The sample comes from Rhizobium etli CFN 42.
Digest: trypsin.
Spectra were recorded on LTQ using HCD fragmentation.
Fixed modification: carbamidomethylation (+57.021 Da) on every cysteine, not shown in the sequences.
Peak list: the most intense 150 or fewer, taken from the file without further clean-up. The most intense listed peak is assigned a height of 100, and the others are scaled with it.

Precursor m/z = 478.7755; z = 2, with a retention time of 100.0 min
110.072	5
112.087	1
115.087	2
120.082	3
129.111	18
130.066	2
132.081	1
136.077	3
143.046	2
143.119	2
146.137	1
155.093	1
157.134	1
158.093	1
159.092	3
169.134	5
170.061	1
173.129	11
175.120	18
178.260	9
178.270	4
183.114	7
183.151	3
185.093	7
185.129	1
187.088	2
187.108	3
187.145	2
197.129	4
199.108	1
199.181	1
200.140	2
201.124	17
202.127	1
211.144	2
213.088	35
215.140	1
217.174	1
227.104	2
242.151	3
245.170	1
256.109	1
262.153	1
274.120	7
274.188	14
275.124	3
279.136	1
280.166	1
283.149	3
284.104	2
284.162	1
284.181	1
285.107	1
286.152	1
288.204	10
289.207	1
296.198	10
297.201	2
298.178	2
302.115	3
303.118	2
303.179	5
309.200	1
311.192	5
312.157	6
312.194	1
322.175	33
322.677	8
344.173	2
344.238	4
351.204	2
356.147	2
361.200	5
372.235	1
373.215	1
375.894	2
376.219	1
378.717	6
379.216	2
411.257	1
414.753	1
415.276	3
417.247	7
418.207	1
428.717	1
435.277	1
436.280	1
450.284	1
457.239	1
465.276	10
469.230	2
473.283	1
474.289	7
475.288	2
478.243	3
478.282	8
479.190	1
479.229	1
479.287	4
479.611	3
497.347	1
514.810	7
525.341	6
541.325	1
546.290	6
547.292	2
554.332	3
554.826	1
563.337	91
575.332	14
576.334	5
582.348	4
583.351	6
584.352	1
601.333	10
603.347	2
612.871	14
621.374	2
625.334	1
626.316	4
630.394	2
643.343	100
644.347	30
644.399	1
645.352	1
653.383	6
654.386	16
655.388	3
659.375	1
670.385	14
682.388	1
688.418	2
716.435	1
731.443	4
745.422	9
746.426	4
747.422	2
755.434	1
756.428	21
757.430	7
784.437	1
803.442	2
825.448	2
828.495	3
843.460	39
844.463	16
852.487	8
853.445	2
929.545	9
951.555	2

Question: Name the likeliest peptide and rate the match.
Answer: ISLPEELR
P(correct): 99%
Alternatives: -

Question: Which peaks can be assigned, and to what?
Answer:
m/z 112.087: imm. R-NH3
m/z 158.093: y1-NH3
m/z 173.129: a2
m/z 175.120: y1
m/z 183.114: b2-H2O
m/z 201.124: b2
m/z 202.127: b2+i
m/z 280.166: int SLP-H2O
m/z 288.204: y2
m/z 289.207: y2+i
m/z 296.198: b3-H2O
m/z 297.201: b3-H2O+i
m/z 298.178: int SLP
m/z 322.175: y5^2
m/z 322.677: y5^2+i
m/z 356.147: int PEE
m/z 378.717: y6^2
m/z 379.216: y6^2+i
m/z 411.257: b4
m/z 417.247: y3
m/z 469.230: int LPEE
m/z 546.290: y4
m/z 547.292: y4+i
m/z 625.334: y5-H2O
m/z 626.316: y5-NH3
m/z 643.343: y5
m/z 644.347: y5+i
m/z 645.352: y5+2i
m/z 756.428: y6
m/z 757.430: y6+i
m/z 825.448: y7-H2O
m/z 843.460: y7
m/z 844.463: y7+i